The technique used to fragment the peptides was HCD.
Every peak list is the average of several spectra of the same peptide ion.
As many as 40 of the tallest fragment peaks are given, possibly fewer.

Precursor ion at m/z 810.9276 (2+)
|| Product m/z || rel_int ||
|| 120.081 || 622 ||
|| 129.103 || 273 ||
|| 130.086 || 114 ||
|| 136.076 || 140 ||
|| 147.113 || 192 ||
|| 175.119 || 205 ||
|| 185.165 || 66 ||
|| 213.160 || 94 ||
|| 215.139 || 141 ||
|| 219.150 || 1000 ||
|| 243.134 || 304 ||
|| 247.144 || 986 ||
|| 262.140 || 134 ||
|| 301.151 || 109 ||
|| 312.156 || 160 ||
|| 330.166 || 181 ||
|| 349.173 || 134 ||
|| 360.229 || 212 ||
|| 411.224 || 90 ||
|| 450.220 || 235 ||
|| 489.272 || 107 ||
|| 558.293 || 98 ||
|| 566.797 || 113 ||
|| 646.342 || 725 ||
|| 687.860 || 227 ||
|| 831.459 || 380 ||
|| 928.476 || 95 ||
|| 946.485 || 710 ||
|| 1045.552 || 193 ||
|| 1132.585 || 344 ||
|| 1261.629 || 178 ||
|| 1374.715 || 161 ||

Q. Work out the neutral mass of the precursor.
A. Evaluating 2 × (m/z − 1.00728) gives 1619.841 Da.

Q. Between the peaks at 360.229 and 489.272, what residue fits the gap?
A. The gap comes to 129.043. The residue that fits is glutamate (E), residue mass 129.043.

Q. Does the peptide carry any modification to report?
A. Yes, record deamidation on N7.

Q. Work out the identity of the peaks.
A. y1 147.113; y2 262.140; y3 349.173; y4 450.220; y6 646.342; y8 831.459; y9 946.485; y10 1045.552; y11 1132.585; y11^2 566.797; y12 1261.629; y13 1374.715; y13^2 687.860; b2 247.144; b3 360.229; b4 489.272; y1-18 129.103; y1-17 130.086; y9-18 928.476; b5-18 558.293; a2 219.150; internal-VL-28 185.165; internal-VL 213.160; internal-LE-28 215.139; internal-LE 243.134; internal-N[Deamidated]GK 301.151; internal-LES-18 312.156; internal-LES 330.166; imm. F 120.081

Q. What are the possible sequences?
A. FVLESVN[Deamidated]GKPVTSDK [very high]